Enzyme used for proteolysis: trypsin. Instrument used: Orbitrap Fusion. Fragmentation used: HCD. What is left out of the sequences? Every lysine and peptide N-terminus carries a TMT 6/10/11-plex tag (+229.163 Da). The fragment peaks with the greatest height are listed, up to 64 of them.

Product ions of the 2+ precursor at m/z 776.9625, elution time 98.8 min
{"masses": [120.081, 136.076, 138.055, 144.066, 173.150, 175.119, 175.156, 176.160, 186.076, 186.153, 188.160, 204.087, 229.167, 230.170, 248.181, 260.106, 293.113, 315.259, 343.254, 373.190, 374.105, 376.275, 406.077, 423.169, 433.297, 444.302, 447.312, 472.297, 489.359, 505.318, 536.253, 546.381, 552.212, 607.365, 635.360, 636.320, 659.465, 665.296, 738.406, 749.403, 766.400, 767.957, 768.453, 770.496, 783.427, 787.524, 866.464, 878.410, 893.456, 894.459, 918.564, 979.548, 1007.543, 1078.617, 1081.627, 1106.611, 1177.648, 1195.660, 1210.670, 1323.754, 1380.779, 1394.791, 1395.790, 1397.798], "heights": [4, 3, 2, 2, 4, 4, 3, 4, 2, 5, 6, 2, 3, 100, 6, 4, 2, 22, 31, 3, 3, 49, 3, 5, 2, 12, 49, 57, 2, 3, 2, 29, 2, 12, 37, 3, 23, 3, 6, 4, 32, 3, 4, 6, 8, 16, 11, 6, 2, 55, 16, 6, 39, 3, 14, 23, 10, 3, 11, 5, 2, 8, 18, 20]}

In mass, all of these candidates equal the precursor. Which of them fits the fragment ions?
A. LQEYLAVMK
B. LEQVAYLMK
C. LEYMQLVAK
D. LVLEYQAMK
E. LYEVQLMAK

The answer is C. The number of matched b and y ions is 4 for A, 6 for B, 16 for C, 4 for D and 8 for E.

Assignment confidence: confident
Assigned peaks:
136.08 imm Y
230.17 tag ion
260.11 int MQ
293.11 int EY
315.26 a1
343.25 b1
373.19 int MQL
376.28 y1
423.17 int YMQ
444.30 a2
447.31 y2
472.30 b2
536.25 int YMQL
546.38 y3
552.21 int EYMQ
607.37 a3
635.36 b3
659.47 y4
738.41 a4
766.40 b4
767.96 parent-H2O^2
768.45 parent-NH3^2
770.50 y5-NH3
787.52 y5
866.46 a5
894.46 b5
918.56 y6
979.55 a6
1007.54 b6
1078.62 a7
1081.63 y7
1106.61 b7
1177.65 b8
1210.67 y8